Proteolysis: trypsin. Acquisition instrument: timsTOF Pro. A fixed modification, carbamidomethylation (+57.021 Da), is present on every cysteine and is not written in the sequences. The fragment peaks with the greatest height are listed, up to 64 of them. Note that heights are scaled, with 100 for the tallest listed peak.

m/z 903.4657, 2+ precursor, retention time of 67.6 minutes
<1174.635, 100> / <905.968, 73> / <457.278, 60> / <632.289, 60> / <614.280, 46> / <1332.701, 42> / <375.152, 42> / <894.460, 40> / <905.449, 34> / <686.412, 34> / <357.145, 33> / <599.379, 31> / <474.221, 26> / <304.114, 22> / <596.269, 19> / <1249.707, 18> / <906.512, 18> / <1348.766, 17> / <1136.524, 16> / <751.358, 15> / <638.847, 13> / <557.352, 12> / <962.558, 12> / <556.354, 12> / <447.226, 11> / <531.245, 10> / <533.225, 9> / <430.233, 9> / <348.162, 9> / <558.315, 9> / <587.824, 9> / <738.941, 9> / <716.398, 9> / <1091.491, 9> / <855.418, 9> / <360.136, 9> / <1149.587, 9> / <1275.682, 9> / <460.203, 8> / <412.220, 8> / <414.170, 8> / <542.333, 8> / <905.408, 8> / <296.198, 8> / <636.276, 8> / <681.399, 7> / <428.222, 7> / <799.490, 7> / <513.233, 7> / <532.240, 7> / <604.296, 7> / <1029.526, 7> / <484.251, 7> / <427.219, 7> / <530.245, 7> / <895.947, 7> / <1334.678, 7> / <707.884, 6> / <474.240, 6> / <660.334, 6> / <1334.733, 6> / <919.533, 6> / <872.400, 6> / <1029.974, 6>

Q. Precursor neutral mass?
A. Computed: 1804.917 Da. Method: (m/z − 1.00728) × 2.

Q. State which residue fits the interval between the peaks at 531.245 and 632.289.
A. Difference 101.044, in line with threonine (T) (residue mass 101.048).

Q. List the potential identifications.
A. SDTAVGTPDYISPEILK
Chance of being right: 99%

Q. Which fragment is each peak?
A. y10 = 1174.635; b7 = 632.289; b7-H2O = 614.280; y12 = 1332.701; b4 = 375.152; parent-H2O^2 = 894.460; y6 = 686.412; b4-H2O = 357.145; y5 = 599.379; b5 = 474.221; b3 = 304.114; y8 = 962.558; b6 = 531.245; y10^2 = 587.824; y13^2 = 716.398; y11 = 1275.682; y7 = 799.490; b6-H2O = 513.233; a7 = 604.296; internal-ISPE = 427.219; y13-NH3^2 = 707.884

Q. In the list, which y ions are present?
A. y5, y6, y7, y8, y10, y11, y12 and y13.

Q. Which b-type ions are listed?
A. b3, b4, b5, b6 and b7.

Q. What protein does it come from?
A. non-specific serine/threonine protein kinase (EDS130_LOCUS8626, A0A813Y6W1, Adineta ricciae), residues 234 to 250; the same sequence is also encoded elsewhere (other genes: 20).

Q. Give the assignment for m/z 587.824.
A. The peak at m/z 587.824 is y10^2: the last 10 residues (PDYISPEILK), charge 2+.